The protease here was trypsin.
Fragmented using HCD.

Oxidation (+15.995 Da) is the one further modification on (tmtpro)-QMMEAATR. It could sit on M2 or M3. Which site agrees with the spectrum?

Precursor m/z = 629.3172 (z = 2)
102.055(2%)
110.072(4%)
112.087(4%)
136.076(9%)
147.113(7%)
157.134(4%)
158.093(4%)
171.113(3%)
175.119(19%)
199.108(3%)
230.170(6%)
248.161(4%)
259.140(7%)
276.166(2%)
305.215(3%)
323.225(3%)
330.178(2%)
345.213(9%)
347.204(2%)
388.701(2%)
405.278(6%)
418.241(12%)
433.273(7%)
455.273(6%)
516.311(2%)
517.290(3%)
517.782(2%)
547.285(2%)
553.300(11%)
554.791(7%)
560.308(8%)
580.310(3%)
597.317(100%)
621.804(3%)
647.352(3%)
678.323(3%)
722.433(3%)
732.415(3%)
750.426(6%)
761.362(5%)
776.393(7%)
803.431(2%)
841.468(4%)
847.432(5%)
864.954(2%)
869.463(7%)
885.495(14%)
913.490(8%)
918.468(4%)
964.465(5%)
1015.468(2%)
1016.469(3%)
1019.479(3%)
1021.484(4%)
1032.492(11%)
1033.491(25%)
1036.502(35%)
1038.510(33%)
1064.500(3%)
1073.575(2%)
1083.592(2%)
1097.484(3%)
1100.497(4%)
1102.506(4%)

The signal assigned to b2+ at 580.310 and y6+ at 678.323 is compatible with M2 and not with M3. The modification resides on M2; written in full, (tmtpro)-QM(ox)MEAATR.

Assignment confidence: 0.99
Fragment assignments:
102.055 imm E
112.087 imm R-NH3
158.093 y1-NH3+
175.119 y1+
259.140 y2-NH3+
276.166 y2+
305.215 intact tag
330.178 y3-NH3+
347.204 y3+
405.278 a1+
418.241 y4+
433.273 b1+
516.311 b2-CH4SO+
547.285 y5+
580.310 b2+
597.317 parent-CH4SO++
647.352 b3-CH4SO+
678.323 y6+
761.362 y7-CH4SO+
776.393 b4-CH4SO+
847.432 b5-CH4SO+
918.468 b6-CH4SO+
964.465 b6-H2O+